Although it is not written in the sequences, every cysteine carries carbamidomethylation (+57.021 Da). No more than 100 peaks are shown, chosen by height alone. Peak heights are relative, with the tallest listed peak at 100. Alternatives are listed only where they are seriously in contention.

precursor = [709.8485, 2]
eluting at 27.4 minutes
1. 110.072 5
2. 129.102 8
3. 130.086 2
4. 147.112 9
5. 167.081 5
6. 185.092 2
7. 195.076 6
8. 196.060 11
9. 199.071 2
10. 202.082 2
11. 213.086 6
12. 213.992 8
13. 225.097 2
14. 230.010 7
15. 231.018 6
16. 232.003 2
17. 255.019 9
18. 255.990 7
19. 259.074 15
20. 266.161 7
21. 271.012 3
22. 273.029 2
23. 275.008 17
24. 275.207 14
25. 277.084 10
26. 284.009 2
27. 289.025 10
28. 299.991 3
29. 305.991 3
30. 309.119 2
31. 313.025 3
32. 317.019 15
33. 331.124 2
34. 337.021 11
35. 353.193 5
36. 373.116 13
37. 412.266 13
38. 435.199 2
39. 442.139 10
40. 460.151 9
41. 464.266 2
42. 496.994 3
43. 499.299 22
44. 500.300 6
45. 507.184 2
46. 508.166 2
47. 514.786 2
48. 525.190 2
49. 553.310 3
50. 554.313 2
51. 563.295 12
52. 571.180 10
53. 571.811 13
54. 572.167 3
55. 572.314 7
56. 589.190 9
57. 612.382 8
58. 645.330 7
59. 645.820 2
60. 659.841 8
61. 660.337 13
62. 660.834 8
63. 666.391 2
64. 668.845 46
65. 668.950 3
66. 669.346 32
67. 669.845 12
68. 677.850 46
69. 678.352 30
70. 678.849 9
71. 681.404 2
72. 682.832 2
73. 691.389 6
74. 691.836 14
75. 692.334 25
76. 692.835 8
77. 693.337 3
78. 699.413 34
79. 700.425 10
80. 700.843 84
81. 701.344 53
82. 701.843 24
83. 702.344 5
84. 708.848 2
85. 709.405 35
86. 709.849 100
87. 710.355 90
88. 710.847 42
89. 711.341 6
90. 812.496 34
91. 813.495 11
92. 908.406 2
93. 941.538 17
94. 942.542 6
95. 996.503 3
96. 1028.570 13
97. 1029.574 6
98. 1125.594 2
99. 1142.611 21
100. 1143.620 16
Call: EM[+15.9949]NSELSLSHKK [0.99]
Modified residues: oxidation on M2 | Calculated monoisotopic mass: 1417.6871 Da | Precursor mass error: -3.3 ppm | Intensity explained: 64% | Cleavages seen: 11 of 11 | Measured neutral mass: 1417.682 Da | Residues whose order the peaks leave open: none
Fragment annotation:
- immonium H, 110.072
- y1-H2O, 129.102
- y1-NH3, 130.086
- y1, 147.112
- int(NS), 202.082
- b2-CH4SO, 213.086
- int(SH), 225.097
- b2-H2O, 259.074
- int(HK), 266.161
- y2, 275.207
- b2, 277.084
- int(NSE), 331.124
- int(SHK), 353.193
- b3-H2O, 373.116
- y3, 412.266
- b4-H2O, 460.151
- y4, 499.299
- y4 isotope, 500.300
- y9 2+, 514.786
- y10-NH3 2+, 563.295
- y10 2+, 571.811
- y10 2+ isotope, 572.314
- b5-H2O, 589.190
- y5, 612.382
- y11 2+, 645.330
- p-CH4SO 2+, 677.850
- p-CH4SO 2+ isotope, 678.352
- p-CH4SO 2+ 2nd isotope, 678.849
- y6-H2O, 681.404
- y6, 699.413
- p-H2O 2+, 700.843
- p-H2O 2+ isotope, 701.344
- p-H2O 2+ 2nd isotope, 701.843
- p-H2O 2+ 3rd isotope, 702.344
- p 2+, 709.849
- p 2+ isotope, 710.355
- y7, 812.496
- y7 isotope, 813.495
- y8, 941.538
- y8 isotope, 942.542
- y9, 1028.570
- y9 isotope, 1029.574
- y10-NH3, 1125.594
- y10, 1142.611
- y10 isotope, 1143.620

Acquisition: Origin (species): Homo sapiens. Proteolysis: trypsin. Dissociation method: HCD.